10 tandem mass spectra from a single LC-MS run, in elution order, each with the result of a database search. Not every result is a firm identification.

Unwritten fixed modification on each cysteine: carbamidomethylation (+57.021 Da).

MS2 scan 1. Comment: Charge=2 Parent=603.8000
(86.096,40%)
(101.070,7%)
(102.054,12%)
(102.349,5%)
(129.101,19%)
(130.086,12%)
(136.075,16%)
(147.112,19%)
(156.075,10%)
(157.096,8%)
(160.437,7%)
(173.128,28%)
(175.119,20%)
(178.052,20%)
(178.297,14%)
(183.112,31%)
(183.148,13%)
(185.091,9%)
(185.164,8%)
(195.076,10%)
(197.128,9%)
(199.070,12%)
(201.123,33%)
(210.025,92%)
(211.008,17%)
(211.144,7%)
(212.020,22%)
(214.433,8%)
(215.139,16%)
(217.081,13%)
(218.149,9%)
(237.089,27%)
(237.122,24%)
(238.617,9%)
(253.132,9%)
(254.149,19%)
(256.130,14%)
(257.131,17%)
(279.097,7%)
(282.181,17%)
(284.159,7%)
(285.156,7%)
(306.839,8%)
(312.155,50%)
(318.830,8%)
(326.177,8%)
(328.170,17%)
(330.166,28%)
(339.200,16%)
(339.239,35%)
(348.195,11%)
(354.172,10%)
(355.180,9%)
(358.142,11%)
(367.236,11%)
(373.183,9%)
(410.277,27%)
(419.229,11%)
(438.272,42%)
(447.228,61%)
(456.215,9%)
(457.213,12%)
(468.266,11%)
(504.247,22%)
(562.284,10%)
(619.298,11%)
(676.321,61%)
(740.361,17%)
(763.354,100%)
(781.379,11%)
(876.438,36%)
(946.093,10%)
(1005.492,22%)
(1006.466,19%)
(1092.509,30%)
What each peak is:
175.119,y1 +R
562.284,y4 +MQQ
619.298,y5 +G
676.321,y6 +G
763.354,y7 +S
876.438,y8 +L
1005.492,y9 +E
1092.509,y10 +S
201.123,b2 +IS
330.166,b3 +E
183.112,b2-H2O
312.155,b3-H2O
173.128,a2
86.096,L/I immonium
101.070,Q immonium
102.054,E immonium
Suggested sequence: ISELSGGMQQR with an M+1 precursor
Confidence in the match: very strong, 99%
Calculated monoisotopic mass: 1204.5870 Da | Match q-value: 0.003

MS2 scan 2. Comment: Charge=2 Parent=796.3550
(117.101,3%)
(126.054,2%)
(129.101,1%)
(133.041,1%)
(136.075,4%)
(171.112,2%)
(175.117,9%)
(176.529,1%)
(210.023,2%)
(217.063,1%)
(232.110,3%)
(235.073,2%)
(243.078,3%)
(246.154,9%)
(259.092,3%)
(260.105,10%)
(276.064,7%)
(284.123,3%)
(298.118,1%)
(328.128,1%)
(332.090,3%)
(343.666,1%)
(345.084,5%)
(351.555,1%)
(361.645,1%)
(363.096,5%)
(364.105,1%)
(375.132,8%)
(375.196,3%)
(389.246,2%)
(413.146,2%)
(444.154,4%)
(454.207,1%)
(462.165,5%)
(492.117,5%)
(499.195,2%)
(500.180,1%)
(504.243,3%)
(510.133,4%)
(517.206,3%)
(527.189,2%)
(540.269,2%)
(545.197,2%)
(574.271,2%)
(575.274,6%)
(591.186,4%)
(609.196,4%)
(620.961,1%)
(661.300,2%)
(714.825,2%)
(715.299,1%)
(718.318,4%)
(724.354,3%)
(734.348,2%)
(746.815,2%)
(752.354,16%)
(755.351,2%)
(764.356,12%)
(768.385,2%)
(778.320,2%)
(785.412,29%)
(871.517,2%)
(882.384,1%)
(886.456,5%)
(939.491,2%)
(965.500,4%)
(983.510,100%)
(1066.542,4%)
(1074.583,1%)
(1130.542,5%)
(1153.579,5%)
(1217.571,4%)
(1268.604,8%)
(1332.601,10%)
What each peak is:
175.117,y1 +R
246.154,y2 +A
375.196,y3 +E
504.243,y4 +E
575.274,y5 +A
785.412,y7 +PL
886.456,y8 +T
983.510,y9 +P
1130.542,y10 +M[Oxidation]
1217.571,y11 +S
1332.601,y12 +D
746.815,y13++ +C
260.105,b2 +VC
375.132,b3 +D
462.165,b4 +S
609.196,b5 +M[Oxidation]
768.385,y7-NH3
965.500,y9-H2O
1066.542,y10-CH4SO
1153.579,y11-CH4SO
1268.604,y12-CH4SO
714.825,y13-CH4SO++
444.154,b4-H2O
545.197,b5-CH4SO
591.186,b5-H2O
232.110,a2
764.356,prec-CH4SO++
217.063,int SM[Oxidation]-H2O
235.073,int SM[Oxidation]
259.092,int EE
276.064,int CD
345.084,int CDS-H2O
363.096,int CDS
133.041,C(cam) immonium
Suggested sequence: VCDSM[Oxidation]PTPLAEEAR
Confidence in the match: very strong, 99%
Calculated monoisotopic mass: 1590.7018 Da | Mass error: -4.0 ppm | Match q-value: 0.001

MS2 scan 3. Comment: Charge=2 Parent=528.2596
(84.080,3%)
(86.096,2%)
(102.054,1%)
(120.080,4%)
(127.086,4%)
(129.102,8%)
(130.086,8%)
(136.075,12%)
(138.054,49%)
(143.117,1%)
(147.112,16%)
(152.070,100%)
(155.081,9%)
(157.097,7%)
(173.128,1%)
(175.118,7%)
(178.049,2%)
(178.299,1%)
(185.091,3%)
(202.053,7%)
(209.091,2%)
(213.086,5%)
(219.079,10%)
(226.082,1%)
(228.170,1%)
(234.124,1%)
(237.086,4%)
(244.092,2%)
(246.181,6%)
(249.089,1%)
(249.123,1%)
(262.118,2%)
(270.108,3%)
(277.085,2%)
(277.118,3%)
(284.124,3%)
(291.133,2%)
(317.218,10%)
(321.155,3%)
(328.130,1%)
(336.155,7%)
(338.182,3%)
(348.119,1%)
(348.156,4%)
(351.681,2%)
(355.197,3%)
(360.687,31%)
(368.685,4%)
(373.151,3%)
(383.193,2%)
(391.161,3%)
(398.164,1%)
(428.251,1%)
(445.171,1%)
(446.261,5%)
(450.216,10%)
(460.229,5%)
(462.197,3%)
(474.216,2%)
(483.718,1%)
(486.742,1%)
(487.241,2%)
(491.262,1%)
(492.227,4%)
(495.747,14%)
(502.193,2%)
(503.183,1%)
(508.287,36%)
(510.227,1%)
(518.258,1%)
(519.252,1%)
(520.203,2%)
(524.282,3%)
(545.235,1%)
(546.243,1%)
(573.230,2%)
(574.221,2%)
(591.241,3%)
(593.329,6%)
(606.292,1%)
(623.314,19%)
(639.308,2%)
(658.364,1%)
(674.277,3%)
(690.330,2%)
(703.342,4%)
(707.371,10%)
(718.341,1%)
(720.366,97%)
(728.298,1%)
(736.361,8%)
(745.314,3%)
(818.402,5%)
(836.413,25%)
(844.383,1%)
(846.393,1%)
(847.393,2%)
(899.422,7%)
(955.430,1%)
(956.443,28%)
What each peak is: no assignments
Suggested sequence: unknown

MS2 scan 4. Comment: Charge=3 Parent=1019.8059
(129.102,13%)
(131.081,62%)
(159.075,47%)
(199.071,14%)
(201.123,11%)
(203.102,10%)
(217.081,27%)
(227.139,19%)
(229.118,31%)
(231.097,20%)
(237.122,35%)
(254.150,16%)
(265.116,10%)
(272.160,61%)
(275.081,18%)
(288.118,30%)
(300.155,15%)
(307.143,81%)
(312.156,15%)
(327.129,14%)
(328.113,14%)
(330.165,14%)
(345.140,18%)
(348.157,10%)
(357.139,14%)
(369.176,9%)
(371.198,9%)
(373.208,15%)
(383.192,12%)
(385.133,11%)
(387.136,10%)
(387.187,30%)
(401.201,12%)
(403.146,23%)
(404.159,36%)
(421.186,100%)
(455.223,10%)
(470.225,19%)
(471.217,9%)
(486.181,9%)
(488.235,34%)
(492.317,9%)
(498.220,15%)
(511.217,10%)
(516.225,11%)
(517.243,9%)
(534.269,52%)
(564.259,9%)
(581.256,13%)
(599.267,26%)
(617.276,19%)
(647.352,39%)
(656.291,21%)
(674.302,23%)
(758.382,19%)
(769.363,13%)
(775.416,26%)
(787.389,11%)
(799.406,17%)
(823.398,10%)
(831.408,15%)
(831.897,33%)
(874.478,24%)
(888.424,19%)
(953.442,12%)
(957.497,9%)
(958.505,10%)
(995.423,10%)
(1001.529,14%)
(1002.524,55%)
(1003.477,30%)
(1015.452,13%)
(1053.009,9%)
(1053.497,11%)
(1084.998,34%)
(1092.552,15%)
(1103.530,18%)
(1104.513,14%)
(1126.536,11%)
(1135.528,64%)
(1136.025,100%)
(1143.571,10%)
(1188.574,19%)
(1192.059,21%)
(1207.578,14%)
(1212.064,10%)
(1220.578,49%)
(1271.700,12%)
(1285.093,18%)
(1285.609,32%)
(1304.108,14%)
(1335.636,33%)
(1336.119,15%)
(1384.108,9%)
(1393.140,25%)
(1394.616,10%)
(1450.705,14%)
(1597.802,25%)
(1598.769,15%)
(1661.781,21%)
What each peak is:
307.143,y2 +CK
421.186,y3 +N
534.269,y4 +I
647.352,y5 +L
775.416,y6 +Q
874.478,y7 +V
1092.552,y9 +AM[Oxidation]
1207.578,y10 +D
1450.705,y12 +DK
1661.781,y14 +PN
831.408,y14++
1003.477,y17++ +TEN
1084.998,y18++ +Y
1135.528,y19++ +T
1192.059,y20++ +I
1220.578,y21++ +G
1285.093,y22++ +E
1335.636,y23++ +T
1393.140,y24++ +D
159.075,b2 +SA
272.160,b3 +L
387.187,b4 +D
488.235,b5 +T
617.276,b6 +E
674.302,b7 +G
787.389,b8 +I
888.424,b9 +T
129.102,y1-H2O
404.159,y3-NH3
517.243,y4-NH3
758.382,y6-NH3
1597.802,y14-CH4SO
799.406,y14-CH4SO++
1103.530,y19-CH4SO++
1126.536,y19-H2O++
1188.574,y21-CH4SO++
1212.064,y21-NH3++
1384.108,y24-H2O++
254.150,b3-H2O
369.176,b4-H2O
470.225,b5-H2O
599.267,b6-H2O
656.291,b7-H2O
769.363,b8-H2O
131.081,a2
199.071,int DT-H2O
201.123,int LD-CO
203.102,int TE-CO
217.081,int DT
229.118,int LD
231.097,int TE
237.122,int TY-CO
265.116,int TY
275.081,int NC
288.118,int TEG
300.155,int ALD
312.156,int LDT-H2O
327.129,int PND
330.165,int LDT
345.140,int TEN
401.201,int ALDT
403.146,int DTEG
455.223,int PNDK
1136.025,y19++ 13C
Suggested sequence: SALDTEGITYTENPNDKDAM[Oxidation]VQLINCK with an M+1 precursor
Confidence in the match: very strong, 99%
Calculated monoisotopic mass: 3055.4114 Da | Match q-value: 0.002

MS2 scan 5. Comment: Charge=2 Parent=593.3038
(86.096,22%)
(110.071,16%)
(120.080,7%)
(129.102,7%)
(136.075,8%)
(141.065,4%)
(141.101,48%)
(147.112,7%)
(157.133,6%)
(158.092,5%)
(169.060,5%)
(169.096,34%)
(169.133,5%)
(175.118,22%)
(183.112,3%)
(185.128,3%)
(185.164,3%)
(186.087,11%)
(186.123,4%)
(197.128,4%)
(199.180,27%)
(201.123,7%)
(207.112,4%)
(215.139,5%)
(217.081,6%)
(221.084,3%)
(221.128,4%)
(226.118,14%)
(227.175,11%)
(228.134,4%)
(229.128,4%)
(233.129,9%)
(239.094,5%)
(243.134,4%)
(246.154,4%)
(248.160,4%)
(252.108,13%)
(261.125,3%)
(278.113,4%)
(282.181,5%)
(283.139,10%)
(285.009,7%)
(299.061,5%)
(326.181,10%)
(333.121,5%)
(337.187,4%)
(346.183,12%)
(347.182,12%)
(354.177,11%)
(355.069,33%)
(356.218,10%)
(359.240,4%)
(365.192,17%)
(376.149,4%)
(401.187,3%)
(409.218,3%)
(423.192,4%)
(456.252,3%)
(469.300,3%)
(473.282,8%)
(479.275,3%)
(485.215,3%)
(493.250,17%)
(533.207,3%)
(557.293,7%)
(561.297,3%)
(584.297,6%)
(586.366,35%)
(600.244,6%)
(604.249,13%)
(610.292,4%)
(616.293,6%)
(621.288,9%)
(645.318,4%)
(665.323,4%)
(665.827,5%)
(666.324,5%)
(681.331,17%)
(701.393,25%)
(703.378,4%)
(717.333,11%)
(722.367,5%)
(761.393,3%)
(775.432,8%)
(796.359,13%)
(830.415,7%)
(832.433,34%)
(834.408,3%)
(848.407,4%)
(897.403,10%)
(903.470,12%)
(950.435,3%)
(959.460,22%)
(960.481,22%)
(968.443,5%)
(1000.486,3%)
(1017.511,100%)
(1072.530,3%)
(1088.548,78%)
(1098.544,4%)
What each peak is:
175.118,y1 +R
246.154,y2 +A
359.240,y3 +L
473.282,y4 +N
586.366,y5 +L
701.393,y6 +D
832.433,y7 +M
903.470,y8 +A
1017.511,y10 +GG
1088.548,y11 +A
169.096,b2 +PA
226.118,b3 +G
283.139,b4 +G
354.177,b5 +A
485.215,b6 +M
600.244,b7 +D
158.092,y1-NH3
229.128,y2-NH3
456.252,y4-NH3
1000.486,y10-NH3
141.101,a2
326.181,a5
584.297,prec-H2O++
157.133,int LA-CO
185.128,int LA
186.087,int AGG
228.134,int LN
86.096,L/I immonium
Suggested sequence: PAGGAMDLNLAR
Confidence in the match: very strong, 99%
Calculated monoisotopic mass: 1184.5972 Da | Mass error: -3.5 ppm | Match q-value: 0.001

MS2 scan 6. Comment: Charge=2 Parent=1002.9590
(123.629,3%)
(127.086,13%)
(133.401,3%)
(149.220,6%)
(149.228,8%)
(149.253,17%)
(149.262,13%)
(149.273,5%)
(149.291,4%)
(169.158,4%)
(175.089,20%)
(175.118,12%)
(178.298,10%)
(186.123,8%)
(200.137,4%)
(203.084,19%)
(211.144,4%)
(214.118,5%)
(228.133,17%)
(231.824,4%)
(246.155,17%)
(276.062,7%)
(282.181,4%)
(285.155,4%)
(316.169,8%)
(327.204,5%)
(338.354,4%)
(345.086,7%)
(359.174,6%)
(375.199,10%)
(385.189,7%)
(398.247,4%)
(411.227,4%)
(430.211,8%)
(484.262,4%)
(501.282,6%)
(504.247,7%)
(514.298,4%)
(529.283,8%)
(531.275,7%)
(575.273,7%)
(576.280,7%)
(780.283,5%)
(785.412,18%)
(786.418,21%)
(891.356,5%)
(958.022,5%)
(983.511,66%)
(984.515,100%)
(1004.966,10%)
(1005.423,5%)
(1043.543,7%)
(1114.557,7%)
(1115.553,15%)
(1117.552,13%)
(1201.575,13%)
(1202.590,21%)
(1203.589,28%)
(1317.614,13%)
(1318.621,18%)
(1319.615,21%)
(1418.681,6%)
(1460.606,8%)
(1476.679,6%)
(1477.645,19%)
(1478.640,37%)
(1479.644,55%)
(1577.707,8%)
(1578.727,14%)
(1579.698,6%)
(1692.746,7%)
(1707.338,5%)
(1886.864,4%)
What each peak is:
175.118,y1 +R
246.155,y2 +A
375.199,y3 +E
504.247,y4 +E
575.273,y5 +A
785.412,y7 +PL
983.511,y9 +PT
1114.557,y10 +M
1201.575,y11 +S
203.084,b2 +AM
316.169,b3 +L
430.211,b4 +N
529.283,b5 +V
891.356,b8 +CDS
175.089,a2
501.282,a5
282.181,int PLA
327.204,int LNV
359.174,int MLN
Suggested sequence: AMLNVCDSMPTPLAEEAR
Confidence in the match: very strong, 99%
Calculated monoisotopic mass: 2003.9115 Da | Mass error: -4.0 ppm | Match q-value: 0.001

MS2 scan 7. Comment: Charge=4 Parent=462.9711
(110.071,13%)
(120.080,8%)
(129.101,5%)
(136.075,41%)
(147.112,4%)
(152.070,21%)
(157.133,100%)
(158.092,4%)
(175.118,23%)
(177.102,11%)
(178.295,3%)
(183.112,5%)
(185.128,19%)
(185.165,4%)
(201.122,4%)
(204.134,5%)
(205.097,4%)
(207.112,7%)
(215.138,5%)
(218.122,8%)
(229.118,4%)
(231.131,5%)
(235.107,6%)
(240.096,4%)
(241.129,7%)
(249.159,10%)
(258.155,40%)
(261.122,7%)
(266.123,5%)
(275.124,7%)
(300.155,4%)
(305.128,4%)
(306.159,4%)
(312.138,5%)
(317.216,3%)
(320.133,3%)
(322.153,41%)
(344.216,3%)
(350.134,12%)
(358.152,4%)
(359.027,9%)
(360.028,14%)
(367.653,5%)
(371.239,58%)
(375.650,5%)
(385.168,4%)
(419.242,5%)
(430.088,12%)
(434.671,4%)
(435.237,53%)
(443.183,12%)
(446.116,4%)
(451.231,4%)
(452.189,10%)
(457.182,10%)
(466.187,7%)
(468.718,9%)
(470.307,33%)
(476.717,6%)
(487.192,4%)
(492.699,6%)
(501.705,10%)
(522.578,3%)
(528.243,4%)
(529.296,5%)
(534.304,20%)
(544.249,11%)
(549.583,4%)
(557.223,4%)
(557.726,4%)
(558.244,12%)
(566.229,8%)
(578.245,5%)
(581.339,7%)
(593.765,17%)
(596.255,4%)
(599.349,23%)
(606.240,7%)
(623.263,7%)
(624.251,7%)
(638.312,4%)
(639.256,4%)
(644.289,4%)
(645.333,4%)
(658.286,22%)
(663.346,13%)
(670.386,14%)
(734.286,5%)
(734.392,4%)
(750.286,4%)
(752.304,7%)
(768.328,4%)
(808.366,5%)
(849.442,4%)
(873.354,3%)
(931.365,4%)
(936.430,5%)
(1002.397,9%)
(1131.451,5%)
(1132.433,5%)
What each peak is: no assignments
Suggested sequence: not identified

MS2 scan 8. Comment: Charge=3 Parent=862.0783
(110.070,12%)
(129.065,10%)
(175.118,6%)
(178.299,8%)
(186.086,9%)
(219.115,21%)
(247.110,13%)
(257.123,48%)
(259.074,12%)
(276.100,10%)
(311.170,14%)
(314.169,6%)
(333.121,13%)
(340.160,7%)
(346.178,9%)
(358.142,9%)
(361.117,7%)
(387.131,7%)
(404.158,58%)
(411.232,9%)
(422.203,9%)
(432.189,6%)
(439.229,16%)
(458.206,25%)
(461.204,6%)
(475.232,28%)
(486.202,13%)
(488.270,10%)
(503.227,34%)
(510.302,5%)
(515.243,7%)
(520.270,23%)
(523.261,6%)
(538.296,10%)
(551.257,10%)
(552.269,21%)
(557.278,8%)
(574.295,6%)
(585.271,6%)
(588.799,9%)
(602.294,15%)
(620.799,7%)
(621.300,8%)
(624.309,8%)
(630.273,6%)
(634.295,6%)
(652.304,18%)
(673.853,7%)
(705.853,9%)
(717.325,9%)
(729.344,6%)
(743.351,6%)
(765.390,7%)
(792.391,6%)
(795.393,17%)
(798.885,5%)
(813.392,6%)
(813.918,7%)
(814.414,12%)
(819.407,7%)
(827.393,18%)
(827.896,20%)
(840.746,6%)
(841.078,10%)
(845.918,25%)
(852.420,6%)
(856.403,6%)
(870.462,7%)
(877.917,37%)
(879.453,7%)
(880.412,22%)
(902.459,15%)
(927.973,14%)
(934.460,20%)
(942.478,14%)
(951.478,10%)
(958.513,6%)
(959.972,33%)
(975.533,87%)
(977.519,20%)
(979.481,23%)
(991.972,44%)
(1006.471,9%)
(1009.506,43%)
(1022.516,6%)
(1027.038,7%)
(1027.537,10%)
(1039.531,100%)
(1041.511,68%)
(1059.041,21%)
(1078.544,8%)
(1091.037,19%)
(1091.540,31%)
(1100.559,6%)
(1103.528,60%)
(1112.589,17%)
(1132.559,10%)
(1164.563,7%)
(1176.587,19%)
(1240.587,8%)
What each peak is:
175.118,y1 +R
551.257,y5
795.393,y7 +LM
1006.471,y9 +PN
1103.528,y10 +P
552.269,y10++
1240.587,y11 +H
620.799,y11++
705.853,y13++ +GI
798.885,y15++ +GE
827.393,y16++ +G
877.917,y17++ +T
934.460,y18++ +I
991.972,y19++ +D
1041.511,y20++ +V
1091.037,y21++ +V
1164.563,y22++ +M[Oxidation]
129.065,b2 +AG
257.123,b3 +Q
404.158,b4 +M[Oxidation]
503.227,b5 +V
602.294,b6 +V
717.325,b7 +D
1132.559,y22-CH4SO++
340.160,b4-CH4SO
387.131,b4-NH3
439.229,b5-CH4SO
486.202,b5-NH3
538.296,b6-CH4SO
585.271,b6-NH3
475.232,a5
840.746,prec-CH4SO+++
856.403,prec-NH3+++
314.169,int VVD
333.121,int GQM[Oxidation]
346.178,int M[Oxidation]VV
432.189,int GQM[Oxidation]V
461.204,int M[Oxidation]VVD
110.070,H immonium
621.300,y11++ 13C
827.896,y16++ 13C
841.078,prec-CH4SO+++ 13C
1091.540,y21++ 13C
Suggested sequence: AGQM[Oxidation]VVDITGGEGIHPPNLMVGGM[Dioxidation]R
Confidence in the match: moderate, 75%
Could also be: AGQM[Oxidation]VVDITGGEGIHPPNLM[Dioxidation]VGGMR - very weak, 10%

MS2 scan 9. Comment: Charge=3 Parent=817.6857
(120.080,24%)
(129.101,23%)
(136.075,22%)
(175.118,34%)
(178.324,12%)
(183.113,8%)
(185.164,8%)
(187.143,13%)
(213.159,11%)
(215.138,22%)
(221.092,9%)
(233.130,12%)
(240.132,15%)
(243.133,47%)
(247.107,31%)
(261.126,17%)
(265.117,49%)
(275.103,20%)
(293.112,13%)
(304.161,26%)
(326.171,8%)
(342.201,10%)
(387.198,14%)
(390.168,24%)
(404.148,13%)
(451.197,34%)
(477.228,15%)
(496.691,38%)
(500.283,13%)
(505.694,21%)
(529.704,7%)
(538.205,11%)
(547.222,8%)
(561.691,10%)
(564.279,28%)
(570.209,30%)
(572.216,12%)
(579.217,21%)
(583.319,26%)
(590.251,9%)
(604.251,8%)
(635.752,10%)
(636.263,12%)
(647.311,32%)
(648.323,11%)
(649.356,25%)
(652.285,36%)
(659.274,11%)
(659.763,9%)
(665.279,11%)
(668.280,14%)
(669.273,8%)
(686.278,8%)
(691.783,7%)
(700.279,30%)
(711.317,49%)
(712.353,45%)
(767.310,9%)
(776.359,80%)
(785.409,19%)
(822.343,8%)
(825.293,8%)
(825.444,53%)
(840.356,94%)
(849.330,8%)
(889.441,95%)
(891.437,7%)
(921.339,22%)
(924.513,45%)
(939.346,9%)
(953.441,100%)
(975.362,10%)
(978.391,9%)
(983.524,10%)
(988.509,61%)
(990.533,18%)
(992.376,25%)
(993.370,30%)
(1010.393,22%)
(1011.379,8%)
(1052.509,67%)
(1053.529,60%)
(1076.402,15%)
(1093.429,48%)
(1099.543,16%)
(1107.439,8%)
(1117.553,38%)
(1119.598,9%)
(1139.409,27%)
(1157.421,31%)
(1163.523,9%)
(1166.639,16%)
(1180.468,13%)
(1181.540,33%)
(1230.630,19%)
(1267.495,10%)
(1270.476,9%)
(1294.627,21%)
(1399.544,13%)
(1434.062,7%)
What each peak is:
175.118,y1 +R
304.161,y2 +E
711.317,y5 +MLM[Dioxidation]
840.356,y6 +E
953.441,y7 +L
477.228,y7++
1052.509,y8 +V
1181.540,y9 +E
1294.627,y10 +L
293.112,b2 +EY
665.279,b5 +EKD
825.293,b6 +C
939.346,b7 +N
1010.393,b8 +A
505.694,b8++
1157.421,b9 +M[Oxidation]
579.217,b9++
635.752,b10++ +L
1399.544,b11 +E
700.279,b11++
822.343,y6-H2O
1163.523,y9-H2O
275.103,b2-H2O
404.148,b3-H2O
921.339,b7-H2O
992.376,b8-H2O
993.370,b8-NH3
496.691,b8-H2O++
1093.429,b9-CH4SO
1139.409,b9-H2O
570.209,b9-H2O++
265.117,a2
342.201,int LEV
390.168,int M[Oxidation]LE
136.075,Y immonium
Suggested sequence: EYEKDCNAM[Oxidation]LEVLEMLM[Dioxidation]ER
Confidence in the match: weak, 60%
Could also be: EYEKDCNAM[Oxidation]LEVLEM[Dioxidation]LMER - very weak, 25%

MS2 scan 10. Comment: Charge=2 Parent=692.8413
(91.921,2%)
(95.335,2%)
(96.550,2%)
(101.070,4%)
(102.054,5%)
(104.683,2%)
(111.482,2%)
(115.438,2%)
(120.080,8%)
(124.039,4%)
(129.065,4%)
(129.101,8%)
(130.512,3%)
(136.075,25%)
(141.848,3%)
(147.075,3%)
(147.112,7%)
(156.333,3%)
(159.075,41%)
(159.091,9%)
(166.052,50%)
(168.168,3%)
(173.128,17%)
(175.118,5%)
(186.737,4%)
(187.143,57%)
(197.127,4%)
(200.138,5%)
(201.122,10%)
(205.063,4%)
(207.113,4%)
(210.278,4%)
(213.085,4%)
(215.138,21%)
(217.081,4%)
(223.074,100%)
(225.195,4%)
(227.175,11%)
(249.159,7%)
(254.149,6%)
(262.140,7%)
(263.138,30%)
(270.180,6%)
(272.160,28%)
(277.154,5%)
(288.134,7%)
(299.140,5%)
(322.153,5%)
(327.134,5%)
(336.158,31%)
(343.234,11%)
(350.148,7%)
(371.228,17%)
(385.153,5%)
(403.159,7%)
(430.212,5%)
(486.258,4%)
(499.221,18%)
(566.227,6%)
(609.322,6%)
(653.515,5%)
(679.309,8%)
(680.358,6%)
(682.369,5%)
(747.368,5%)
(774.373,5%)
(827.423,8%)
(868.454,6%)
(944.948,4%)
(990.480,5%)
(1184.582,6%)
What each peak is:
166.052,y1 +M[Oxidation]
223.074,y2 +G
336.158,y3 +L
499.221,y4 +Y
215.138,b2 +TL
272.160,b3 +G
371.228,b4 +V
102.054,y1-CH4SO
159.075,y2-CH4SO
205.063,y2-H2O
197.127,b2-H2O
254.149,b3-H2O
682.369,b7-H2O
868.454,b8-H2O
187.143,a2
343.234,a4
217.081,int DT
249.159,int YL-CO
270.180,int LGV
277.154,int YL
288.134,int TW
322.153,int WY-CO
350.148,int WY
403.159,int DTW
566.227,int DTWY
136.075,Y immonium
159.091,W immonium
Suggested sequence: TLGVIDTWYLGM[Oxidation]
Confidence in the match: very strong, 99%
Calculated monoisotopic mass: 1383.6744 Da | Mass error: -4.6 ppm | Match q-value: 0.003

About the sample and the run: This sample is of Methanococcus maripaludis origin. The study identifies proteins that interact with the nickel metallochaperones HypA and HypB in the methanogen Methanococcus maripaludis. Strep-tagged HypA or HypB was overexpressed in M. maripaludis and affinity purified, and co-purifying proteins were identified by LC-MS/MS. Recorded for this sample: material: Strep-Tactin affinity-purified protein complexes. The protease used was trypsin. Instrument: Orbitrap Fusion Lumos.